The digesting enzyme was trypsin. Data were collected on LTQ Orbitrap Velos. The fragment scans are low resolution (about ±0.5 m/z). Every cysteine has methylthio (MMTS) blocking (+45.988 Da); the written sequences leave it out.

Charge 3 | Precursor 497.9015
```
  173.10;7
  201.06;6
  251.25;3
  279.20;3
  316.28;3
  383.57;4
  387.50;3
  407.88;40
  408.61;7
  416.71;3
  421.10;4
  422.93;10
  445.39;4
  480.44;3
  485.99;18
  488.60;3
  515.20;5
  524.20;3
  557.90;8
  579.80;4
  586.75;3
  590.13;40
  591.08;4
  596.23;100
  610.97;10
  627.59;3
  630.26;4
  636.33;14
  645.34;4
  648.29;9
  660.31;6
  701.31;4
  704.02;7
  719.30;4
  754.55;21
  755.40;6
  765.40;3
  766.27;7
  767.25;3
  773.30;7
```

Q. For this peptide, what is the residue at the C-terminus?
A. Arginine, symbol R.

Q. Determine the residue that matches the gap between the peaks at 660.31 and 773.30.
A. Delta = 112.99; match: leucine or isoleucine (L/I) (residue mass 113.08).

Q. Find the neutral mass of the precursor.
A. The m/z less the proton mass (1.00728), all multiplied by 3, is 1490.683 Da.

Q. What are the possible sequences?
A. SDLESQLADTQER
Confidence: confident

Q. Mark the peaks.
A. y5 = 648.29, y6 = 719.30, y7^2+ = 416.71, y9^2+ = 524.20, y11^2+ = 645.34, b3 = 316.28, b6 = 660.31, b7 = 773.30, b8^2+ = 422.93, y5-18 = 630.26, y6-18 = 701.31, y7-18^2+ = 407.88, y11-18^2+ = 636.33

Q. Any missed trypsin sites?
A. There are none.

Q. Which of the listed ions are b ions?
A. b3, b6, b7 and b8.

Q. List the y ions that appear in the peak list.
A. y5, y6, y7, y9 and y11.